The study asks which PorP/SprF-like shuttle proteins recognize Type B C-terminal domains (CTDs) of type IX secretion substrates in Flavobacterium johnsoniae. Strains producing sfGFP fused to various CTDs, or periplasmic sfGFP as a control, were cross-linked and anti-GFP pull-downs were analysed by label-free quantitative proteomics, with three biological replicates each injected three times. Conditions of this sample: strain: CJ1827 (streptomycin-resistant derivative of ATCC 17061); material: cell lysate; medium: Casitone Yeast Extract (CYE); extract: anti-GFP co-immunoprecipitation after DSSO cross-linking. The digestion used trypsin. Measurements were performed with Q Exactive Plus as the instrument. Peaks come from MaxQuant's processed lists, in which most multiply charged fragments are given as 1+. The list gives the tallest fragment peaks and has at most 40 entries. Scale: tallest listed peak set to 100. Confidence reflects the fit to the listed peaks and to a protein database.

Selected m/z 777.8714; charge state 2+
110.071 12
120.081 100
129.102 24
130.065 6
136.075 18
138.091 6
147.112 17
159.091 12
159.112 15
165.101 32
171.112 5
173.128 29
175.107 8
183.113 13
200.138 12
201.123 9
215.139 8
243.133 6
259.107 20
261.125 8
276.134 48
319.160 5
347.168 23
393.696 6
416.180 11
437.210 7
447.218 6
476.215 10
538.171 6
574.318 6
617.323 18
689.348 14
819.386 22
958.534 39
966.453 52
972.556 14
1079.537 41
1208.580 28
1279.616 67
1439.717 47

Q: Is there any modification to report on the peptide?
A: No, none.

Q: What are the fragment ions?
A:
120.081	immonium F
129.102	y1-18
147.112	y1
171.112	GL internal
215.139	EI-28 internal
243.133	EI internal
259.107	b2-17
276.134	b2
347.168	b3
447.218	y4
476.215	b4
617.323	y6
819.386	y8
966.453	y9
1079.537	y10
1208.580	y11
1279.616	y12

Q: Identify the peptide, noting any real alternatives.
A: {"FQAEIFSDGLNADK": "fairly confident"}

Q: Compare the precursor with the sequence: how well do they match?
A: theoretical_mz=777.8754; error=-5.1 ppm.

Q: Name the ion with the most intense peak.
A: The ion at m/z 120.081 is immonium F, corresponding to the immonium ion of phenylalanine.

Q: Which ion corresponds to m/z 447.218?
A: The ion y4 accounts for m/z 447.218: the last 4 residues (NADK), charge 1+.

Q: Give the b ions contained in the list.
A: b2, b3 and b4.